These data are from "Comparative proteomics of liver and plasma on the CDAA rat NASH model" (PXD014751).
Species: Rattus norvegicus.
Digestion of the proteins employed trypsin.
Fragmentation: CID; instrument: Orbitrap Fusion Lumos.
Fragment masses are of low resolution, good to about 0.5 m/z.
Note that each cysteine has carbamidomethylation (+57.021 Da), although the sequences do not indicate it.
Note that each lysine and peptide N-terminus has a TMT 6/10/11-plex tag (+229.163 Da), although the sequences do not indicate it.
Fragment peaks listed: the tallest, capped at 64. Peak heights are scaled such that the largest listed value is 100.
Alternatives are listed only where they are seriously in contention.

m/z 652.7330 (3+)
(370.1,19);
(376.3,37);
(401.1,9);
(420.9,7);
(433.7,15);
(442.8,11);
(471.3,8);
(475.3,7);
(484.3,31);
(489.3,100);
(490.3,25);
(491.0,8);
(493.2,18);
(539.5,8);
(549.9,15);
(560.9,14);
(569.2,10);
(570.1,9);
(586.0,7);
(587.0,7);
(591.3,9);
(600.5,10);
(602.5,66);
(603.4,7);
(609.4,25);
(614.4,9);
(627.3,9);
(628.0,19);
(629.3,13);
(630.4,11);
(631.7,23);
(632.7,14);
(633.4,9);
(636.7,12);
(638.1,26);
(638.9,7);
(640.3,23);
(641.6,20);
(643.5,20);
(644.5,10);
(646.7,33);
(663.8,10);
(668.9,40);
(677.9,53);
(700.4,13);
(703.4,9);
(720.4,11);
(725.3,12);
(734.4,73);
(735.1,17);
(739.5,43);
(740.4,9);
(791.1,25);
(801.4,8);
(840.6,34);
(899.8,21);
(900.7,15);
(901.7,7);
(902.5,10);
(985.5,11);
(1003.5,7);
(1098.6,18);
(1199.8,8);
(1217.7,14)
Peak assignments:
| m/z | ion |
|---|---|
| 376.3 | y1 +K |
| 489.3 | y2 +L |
| 602.5 | y3 +L |
| 739.5 | y4 +H |
| 840.6 | y5 +T |
| 420.9 | y5++ |
| 700.4 | b6 |
| 801.4 | b7 +T |
| 902.5 | b8 +T |
| 1003.5 | b9 +T |
| 1217.7 | b11 +IT |
| 609.4 | b11++ |
| 677.9 | b12++ +H |
| 734.4 | b13++ +L |
| 791.1 | b14++ +L |
| 442.8 | b8-H2O++ |
| 985.5 | b9-H2O |
| 1098.6 | b10-H2O |
| 549.9 | b10-H2O++ |
| 600.5 | b11-H2O++ |
| 668.9 | b12-H2O++ |
| 629.3 | b5 or y9++ |
| 646.7 | parent-H2O+++ |
| 490.3 | y2 iso1 |
| 603.4 | y3 iso1 |
| 740.4 | y4 iso1 |
Call: ASGLAATTTITHLLK (99%)
Calculated monoisotopic mass: 1955.1821 Da
Bond coverage: 9 of 14
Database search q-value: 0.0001
Source protein: Cystathionine gamma-lyase (Cth, A0A0G2K3C5)
Residues whose order the peaks leave open: A1-A6